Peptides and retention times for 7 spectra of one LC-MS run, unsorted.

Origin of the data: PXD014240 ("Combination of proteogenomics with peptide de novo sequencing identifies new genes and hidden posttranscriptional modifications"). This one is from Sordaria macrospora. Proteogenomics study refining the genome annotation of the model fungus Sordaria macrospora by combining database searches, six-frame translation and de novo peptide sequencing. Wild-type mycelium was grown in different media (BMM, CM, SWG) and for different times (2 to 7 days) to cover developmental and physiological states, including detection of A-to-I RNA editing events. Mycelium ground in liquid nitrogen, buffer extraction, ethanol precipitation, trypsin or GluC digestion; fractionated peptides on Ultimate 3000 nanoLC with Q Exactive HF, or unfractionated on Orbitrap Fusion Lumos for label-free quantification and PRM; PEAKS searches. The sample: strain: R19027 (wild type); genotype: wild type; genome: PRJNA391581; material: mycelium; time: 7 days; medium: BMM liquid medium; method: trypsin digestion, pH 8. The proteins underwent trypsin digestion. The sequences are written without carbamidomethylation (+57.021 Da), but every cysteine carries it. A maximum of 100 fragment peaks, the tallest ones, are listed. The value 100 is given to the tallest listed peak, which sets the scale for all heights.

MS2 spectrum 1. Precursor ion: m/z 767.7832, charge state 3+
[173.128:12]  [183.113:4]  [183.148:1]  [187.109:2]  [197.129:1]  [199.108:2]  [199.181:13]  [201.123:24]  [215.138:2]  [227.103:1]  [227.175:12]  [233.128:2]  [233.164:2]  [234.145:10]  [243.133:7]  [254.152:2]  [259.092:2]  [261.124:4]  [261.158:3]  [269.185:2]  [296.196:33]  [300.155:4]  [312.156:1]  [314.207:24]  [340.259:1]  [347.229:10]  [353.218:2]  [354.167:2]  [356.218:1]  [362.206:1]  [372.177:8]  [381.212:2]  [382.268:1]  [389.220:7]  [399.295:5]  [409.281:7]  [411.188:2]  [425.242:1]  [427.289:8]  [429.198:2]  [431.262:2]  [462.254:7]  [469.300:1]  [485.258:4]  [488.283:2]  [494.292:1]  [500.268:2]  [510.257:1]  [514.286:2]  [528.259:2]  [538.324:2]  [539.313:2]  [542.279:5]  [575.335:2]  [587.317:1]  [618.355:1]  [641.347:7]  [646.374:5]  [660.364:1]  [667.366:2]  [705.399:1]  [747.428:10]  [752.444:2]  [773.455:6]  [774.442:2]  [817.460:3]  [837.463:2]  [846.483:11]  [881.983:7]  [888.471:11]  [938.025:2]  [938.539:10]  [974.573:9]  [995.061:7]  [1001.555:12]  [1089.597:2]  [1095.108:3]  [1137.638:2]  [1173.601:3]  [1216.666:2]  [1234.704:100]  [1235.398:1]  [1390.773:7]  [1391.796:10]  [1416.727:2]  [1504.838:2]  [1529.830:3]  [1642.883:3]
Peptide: ISILLEELGVPYKVTAIDISK (prob. 0.99)
Ion assignments:
173.128 → a2
183.113 → b2-H2O
197.129 → VP internal
199.181 → IL-CO internal
201.123 → b2
215.138 → LE-CO internal
227.175 → IL internal
233.128 → PY-CO internal
234.145 → y2
243.133 → LE internal
259.092 → EE internal
261.124 → PY internal
296.196 → b3-H2O
300.155 → ELG internal
314.207 → b3
340.259 → ILL internal
347.229 → y3
354.167 → LEE-H2O internal
356.218 → LLE internal
372.177 → LEE internal
389.220 → PYK internal
399.295 → a4
409.281 → b4-H2O
427.289 → b4
429.198 → EELG internal
462.254 → y4
469.300 → ILLE internal
485.258 → LLEE internal
488.283 → VPYK internal
575.335 → y5
646.374 → y6
747.428 → y7
752.444 → y14^2
846.483 → y8
938.025 → y17^2
974.573 → y9
1137.638 → y10
1234.704 → y11
1390.773 → y13
Elution time: 90.3 minutes

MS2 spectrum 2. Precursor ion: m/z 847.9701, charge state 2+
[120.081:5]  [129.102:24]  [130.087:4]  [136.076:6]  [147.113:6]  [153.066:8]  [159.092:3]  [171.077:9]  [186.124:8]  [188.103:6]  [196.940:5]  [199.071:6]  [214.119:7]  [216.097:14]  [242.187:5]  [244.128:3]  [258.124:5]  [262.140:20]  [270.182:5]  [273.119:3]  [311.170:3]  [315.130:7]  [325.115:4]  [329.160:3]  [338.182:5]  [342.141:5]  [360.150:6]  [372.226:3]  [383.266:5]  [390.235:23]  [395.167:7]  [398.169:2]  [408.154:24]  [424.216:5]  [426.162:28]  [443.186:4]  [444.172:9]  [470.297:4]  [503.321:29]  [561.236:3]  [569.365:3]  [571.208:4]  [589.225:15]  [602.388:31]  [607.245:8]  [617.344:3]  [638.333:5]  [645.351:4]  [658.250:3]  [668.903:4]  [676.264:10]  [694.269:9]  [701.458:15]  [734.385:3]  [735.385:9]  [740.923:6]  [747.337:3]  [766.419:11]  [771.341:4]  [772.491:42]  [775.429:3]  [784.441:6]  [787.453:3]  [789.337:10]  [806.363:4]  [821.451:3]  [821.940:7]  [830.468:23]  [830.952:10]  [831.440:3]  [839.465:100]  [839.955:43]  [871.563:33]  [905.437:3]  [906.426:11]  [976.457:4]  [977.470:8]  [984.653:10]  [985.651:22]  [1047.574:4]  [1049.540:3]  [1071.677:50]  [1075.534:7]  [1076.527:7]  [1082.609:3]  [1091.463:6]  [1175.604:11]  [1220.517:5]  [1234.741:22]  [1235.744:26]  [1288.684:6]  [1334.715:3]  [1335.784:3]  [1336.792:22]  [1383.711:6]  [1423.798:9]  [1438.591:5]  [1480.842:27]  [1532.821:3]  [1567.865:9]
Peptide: QSGSTYSLVAVVLKDK (prob. 0.99)
Ion assignments:
129.102 → y1-H2O
130.087 → y1-NH3
136.076 → imm(Y)
147.113 → y1
188.103 → a2
199.071 → b2-NH3
216.097 → b2
242.187 → LK internal
244.128 → y2-H2O
262.140 → y2
270.182 → VAV internal
273.119 → b3
342.141 → b4-H2O
360.150 → b4
372.226 → y3-H2O
383.266 → LVAV internal
390.235 → y3
443.186 → b5-H2O
444.172 → b5-NH3
503.321 → y4
602.388 → y5
607.245 → b6-NH3
694.269 → b7-NH3
701.458 → y6
772.491 → y7
775.429 → y15-NH3^2
806.363 → b8-H2O
839.465 → precursor-NH3^2
871.563 → y8
905.437 → b9-H2O
906.426 → b9-NH3
977.470 → b10-NH3
984.653 → y9
1071.677 → y10
1075.534 → b11-H2O
1076.527 → b11-NH3
1175.604 → b12-NH3
1234.741 → y11
1235.744 → y11 13C
1288.684 → b13-NH3
1335.784 → y12
Elution time: 59.4 minutes

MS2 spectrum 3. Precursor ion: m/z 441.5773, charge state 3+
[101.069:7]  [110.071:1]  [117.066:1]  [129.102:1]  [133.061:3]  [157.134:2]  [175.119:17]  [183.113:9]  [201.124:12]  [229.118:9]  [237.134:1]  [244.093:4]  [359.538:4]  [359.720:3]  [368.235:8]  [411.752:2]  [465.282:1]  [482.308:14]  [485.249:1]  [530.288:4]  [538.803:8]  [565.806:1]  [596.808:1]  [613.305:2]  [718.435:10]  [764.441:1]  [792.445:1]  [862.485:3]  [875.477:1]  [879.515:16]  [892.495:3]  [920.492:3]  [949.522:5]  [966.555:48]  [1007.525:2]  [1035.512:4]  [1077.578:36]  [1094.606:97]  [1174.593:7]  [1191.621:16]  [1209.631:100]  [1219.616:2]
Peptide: LDQSGSPRPPIR (prob. 0.99)
Ion assignments:
101.069 → imm(Q)
175.119 → y1
201.124 → a2
229.118 → b2
244.093 → DQ internal
359.720 → y6-NH3^2
368.235 → y6^2
411.752 → y7^2
465.282 → y4-NH3
482.308 → y4
538.803 → y10-H2O^2
565.806 → b11-H2O^2
596.808 → y11-NH3^2
718.435 → y6-NH3
862.485 → y8-NH3
879.515 → y8
949.522 → y9-NH3
966.555 → y9
1007.525 → a10
1035.512 → b10
1077.578 → y10-NH3
1094.606 → y10
1191.621 → y11-H2O
1209.631 → y11
Elution time: 15.6 minutes

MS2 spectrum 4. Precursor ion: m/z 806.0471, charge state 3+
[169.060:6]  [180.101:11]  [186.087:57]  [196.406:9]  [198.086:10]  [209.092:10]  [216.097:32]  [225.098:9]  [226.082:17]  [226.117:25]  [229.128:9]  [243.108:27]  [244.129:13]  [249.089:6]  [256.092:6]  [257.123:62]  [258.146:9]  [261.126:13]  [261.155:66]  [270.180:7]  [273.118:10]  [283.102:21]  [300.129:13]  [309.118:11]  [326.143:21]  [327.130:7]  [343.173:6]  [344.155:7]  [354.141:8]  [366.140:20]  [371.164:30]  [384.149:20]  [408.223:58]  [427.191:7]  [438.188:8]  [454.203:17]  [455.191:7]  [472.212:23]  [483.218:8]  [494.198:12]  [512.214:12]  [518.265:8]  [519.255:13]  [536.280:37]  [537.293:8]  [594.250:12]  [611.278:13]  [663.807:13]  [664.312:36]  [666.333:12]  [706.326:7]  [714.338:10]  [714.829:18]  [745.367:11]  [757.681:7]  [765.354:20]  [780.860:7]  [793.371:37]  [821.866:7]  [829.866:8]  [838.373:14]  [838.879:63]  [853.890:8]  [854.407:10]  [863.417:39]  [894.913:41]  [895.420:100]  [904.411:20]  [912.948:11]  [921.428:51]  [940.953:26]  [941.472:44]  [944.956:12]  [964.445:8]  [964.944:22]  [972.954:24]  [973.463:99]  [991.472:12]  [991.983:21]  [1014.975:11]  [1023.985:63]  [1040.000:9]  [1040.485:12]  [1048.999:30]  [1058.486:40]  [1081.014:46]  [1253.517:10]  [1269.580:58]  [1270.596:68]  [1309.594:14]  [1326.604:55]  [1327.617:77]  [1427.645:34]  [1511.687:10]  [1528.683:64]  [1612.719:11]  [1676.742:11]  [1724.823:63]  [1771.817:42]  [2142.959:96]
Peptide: AGQNTGVLM(ox)TTGPNHQQEQFNK (prob. 0.99)
Ion assignments:
229.128 → a3
244.129 → y2-NH3
257.123 → b3
261.155 → y2
270.180 → GVL internal
273.118 → NTG internal
300.129 → GQN internal
326.143 → QNT-H2O internal
344.155 → QNT internal
354.141 → b4-NH3
371.164 → b4
408.223 → y3
454.203 → b5-H2O
455.191 → b5-NH3
472.212 → b5
512.214 → b6-NH3
518.265 → y4-H2O
519.255 → y4-NH3
536.280 → y4
611.278 → b7-NH3
663.807 → y11^2
714.338 → y12^2
793.371 → y6
829.866 → y14-NH3^2
838.373 → y14^2
894.913 → y15^2
904.411 → y7-NH3
921.428 → y7
940.953 → y17-CH4SO^2
964.445 → y17-NH3^2
972.954 → y17^2
1014.975 → y18-NH3^2
1040.485 → y8-H2O
1058.486 → y8
1269.580 → y10
1309.594 → y11-NH3
1326.604 → y11
1327.617 → y11 13C
1427.645 → y12
1511.687 → y13-NH3
1528.683 → y13
1724.823 → y15-CH4SO
1771.817 → y15-NH3
2142.959 → y19-NH3
Elution time: 23.6 minutes

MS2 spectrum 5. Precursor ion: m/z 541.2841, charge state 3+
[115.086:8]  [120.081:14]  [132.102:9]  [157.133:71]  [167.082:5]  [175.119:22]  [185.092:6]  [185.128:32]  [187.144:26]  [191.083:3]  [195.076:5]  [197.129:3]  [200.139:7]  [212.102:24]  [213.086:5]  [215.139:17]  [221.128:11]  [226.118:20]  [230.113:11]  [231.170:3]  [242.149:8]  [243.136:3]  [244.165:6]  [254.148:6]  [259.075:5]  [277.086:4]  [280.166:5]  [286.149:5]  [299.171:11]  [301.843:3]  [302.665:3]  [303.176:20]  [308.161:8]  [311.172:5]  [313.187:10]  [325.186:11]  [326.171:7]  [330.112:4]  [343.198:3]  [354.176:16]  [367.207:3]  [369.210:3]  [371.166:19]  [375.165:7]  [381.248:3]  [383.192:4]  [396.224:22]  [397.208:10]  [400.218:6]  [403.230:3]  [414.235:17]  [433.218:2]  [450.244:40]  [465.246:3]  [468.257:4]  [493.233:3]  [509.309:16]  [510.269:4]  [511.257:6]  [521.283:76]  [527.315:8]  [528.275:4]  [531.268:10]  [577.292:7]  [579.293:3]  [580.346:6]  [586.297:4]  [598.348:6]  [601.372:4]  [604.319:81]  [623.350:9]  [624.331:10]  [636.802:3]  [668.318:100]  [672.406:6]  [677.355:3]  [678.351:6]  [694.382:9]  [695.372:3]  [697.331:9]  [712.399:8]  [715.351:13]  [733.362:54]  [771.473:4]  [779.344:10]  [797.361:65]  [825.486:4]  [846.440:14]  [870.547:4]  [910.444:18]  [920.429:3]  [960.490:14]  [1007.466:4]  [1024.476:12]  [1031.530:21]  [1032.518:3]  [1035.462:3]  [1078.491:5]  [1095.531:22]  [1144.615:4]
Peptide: ALQTIANLEM(ox)AFQR (prob. 0.99)
Ion assignments:
120.081 → imm(F)
157.133 → a2
175.119 → y1
185.128 → b2
187.144 → TI-CO internal
197.129 → TI-H2O internal
212.102 → QT-H2O internal
215.139 → TI internal
230.113 → QT internal
242.149 → LQ internal
243.136 → LE internal
259.075 → EM(ox)-H2O internal
277.086 → EM(ox) internal
286.149 → y2-NH3
299.171 → IAN internal
303.176 → y2
313.187 → b3
325.186 → LQT-H2O internal
343.198 → LQT internal
396.224 → b4-H2O
397.208 → b4-NH3
400.218 → TIAN internal
414.235 → b4
433.218 → y3-NH3
450.244 → y3
509.309 → b5-H2O
521.283 → y4
527.315 → b5
580.346 → b6-H2O
604.319 → y5-CH4SO
668.318 → y5
694.382 → b7-H2O
695.372 → b7-NH3
712.399 → b7
733.362 → y6-CH4SO
779.344 → y6-H2O
797.361 → y6
825.486 → b8
846.440 → y7-CH4SO
910.444 → y7
960.490 → y8-CH4SO
1007.466 → y8-NH3
1031.530 → y9-CH4SO
1078.491 → y9-NH3
1095.531 → y9
1144.615 → y10-CH4SO
Elution time: 70.0 minutes

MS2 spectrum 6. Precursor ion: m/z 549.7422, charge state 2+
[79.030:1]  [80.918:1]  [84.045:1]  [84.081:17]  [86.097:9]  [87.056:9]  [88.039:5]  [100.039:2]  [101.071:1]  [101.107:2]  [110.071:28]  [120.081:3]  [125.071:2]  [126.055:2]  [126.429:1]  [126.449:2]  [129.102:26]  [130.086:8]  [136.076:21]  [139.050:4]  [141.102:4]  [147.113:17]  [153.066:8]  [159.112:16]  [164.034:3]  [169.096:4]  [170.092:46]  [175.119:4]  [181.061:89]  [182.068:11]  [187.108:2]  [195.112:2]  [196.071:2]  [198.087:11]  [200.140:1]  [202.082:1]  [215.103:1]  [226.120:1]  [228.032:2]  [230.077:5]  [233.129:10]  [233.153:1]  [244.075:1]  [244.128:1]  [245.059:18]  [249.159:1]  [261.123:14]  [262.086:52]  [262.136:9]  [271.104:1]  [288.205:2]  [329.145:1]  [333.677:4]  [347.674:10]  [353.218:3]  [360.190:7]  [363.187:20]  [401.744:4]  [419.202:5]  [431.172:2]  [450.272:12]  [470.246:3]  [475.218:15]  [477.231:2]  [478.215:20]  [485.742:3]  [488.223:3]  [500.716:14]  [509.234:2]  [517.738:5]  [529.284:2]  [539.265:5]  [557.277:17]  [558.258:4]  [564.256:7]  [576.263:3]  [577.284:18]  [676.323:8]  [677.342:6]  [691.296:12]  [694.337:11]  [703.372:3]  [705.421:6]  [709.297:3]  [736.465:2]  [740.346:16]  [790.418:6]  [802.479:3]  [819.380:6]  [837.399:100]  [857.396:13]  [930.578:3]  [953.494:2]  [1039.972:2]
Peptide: NM(ox)PYVDTDK (prob. 0.99)
Ion assignments:
84.081 → imm(K-NH3)
87.056 → a1
88.039 → imm(D)
101.107 → imm(K)
129.102 → y1-H2O
130.086 → y1-NH3
136.076 → imm(Y)
147.113 → y1
198.087 → b2-CH4SO
244.075 → b2-H2O
244.128 → y2-H2O
245.059 → b2-NH3
262.086 → b2
360.190 → PYV internal
363.187 → y3
419.202 → y7^2
475.218 → PYVD internal
478.215 → y4
576.263 → PYVDT internal
577.284 → y5
691.296 → PYVDTD internal
740.346 → y6
837.399 → y7
Likely co-fragmented peptide: RQNASHYLLSTNDK, 3+, precursor 549.61. Ions: b4 470.246, y4 477.231, b5 557.277, y6 677.342, b6 694.337, b7 857.396, y8 953.494
Elution time: 9.9 minutes

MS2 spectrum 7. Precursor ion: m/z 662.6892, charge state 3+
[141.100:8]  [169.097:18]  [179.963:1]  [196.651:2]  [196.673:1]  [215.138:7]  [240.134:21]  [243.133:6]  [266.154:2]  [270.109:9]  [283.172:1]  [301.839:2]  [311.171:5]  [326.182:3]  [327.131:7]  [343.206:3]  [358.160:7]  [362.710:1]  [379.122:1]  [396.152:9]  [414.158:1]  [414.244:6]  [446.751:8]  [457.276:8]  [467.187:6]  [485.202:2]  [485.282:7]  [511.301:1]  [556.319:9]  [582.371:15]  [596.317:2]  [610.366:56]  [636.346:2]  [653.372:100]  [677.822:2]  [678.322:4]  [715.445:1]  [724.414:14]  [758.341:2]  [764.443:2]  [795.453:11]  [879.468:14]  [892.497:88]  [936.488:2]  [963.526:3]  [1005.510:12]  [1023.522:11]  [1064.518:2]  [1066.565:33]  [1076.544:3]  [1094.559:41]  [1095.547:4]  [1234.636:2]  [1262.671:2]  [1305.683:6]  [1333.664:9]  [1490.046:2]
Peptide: RLGSPVPGDGSAPAAPAAAPAR (prob. 0.99)
Ion assignments:
169.097 → AP internal
240.134 → APA internal
270.109 → PGD internal
311.171 → APAA internal
326.182 → y3-NH3
327.131 → PGDG internal
343.206 → y3
362.710 → y8^2
414.158 → PGDGS internal
414.244 → b4
446.751 → y10^2
485.202 → PGDGSA internal
485.282 → y5
511.301 → b5
556.319 → y6
582.371 → a6
596.317 → b13^2
610.366 → b6
636.346 → y7-NH3
653.372 → y7
724.414 → y8
764.443 → b8
795.453 → y9
879.468 → b9
892.497 → y10
936.488 → b10
963.526 → y11
1005.510 → b11-H2O
1023.522 → b11
1066.565 → a12
1076.544 → b12-H2O
1094.559 → b12
1262.671 → b14
1305.683 → a15
1333.664 → b15
Elution time: 33.2 minutes